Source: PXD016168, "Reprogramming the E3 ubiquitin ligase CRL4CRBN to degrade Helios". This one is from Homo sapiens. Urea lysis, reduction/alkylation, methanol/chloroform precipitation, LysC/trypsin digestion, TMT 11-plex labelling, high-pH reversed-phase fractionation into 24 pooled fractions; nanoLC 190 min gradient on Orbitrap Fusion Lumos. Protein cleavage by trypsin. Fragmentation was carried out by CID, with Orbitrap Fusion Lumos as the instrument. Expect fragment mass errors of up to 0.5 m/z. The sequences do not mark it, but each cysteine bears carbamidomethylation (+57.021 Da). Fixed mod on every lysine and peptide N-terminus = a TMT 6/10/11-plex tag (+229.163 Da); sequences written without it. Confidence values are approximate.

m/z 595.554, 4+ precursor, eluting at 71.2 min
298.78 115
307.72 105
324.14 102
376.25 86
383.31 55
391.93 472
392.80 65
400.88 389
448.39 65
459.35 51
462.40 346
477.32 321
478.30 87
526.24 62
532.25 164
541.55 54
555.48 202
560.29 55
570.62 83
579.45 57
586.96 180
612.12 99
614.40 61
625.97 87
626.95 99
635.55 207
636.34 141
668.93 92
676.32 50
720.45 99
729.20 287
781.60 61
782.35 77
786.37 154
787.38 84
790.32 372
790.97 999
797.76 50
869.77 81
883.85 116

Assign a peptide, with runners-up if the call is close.
ENSPEHWLQNDWHTK, probability 99%

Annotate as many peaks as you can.
307.72 y3^2+, 376.25 y1, 400.88 y4^2+, 459.35 y2-18, 462.40 b6^2+, 477.32 y2, 478.30 y2 iso1, 532.25 a3 or y10^3+, 555.48 b7^2+, 560.29 b3, 579.45 y7^2+, 612.12 b8^2+, 614.40 y3, 626.95 y8-18^2+, 729.20 y9^2+, 782.35 y4-18, 786.37 b5, 787.38 b5 iso1, 790.32 b11^2+, 797.76 y10^2+, 883.85 b12^2+

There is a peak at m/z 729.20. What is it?
The identity of the m/z 729.20 peak is y9^2+: the last 9 residues (WLQNDWHTK), charge 2+.

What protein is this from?
Mediator of RNA polymerase II transcription subunit 23 (MED23, Q9ULK4), residues 906 to 920.

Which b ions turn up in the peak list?
b3, b5, b6, b7, b8, b11 and b12.

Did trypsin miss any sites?
No site was missed.